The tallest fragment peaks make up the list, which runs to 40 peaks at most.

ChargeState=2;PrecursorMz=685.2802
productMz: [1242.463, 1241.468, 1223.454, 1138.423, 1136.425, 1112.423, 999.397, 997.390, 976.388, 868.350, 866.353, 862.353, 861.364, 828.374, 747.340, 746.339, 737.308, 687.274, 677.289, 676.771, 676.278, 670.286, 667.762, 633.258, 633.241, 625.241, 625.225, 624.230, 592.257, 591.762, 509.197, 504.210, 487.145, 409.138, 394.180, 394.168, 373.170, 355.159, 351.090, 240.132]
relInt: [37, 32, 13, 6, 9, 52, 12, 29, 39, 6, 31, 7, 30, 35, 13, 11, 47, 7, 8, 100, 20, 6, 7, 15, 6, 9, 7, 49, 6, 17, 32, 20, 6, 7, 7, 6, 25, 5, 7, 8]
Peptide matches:
  KEDMELDDC(cam)SK, 0.99
Calculated monoisotopic mass: 1368.5537 Da; Intensity explained: 77%; Cleavages seen: 10 of 10
Peak assignments: 676.77 parent-NH3++ | 1112.42 y9 | 624.23 y5 | 737.31 y6 | 976.39 b8 | 1242.46 y10 M+1 | 509.20 y4 | 1241.47 y10 | 866.35 y7 | 861.36 b7 | 997.39 y8 | 373.17 b3 | 504.21 b4 | 676.28 parent-H2O++ | 633.26 b5 | 1223.45 b10 | 746.34 b6 | 1136.43 b9 | 240.13 b2-H2O | 394.18 y3 | 355.16 b3-H2O

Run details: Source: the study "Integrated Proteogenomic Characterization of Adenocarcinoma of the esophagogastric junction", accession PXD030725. Source organism: Homo sapiens. Experimental condition: material: esophagogastric junction tissue. The peptides result from digestion with trypsin. The data come from autoflex.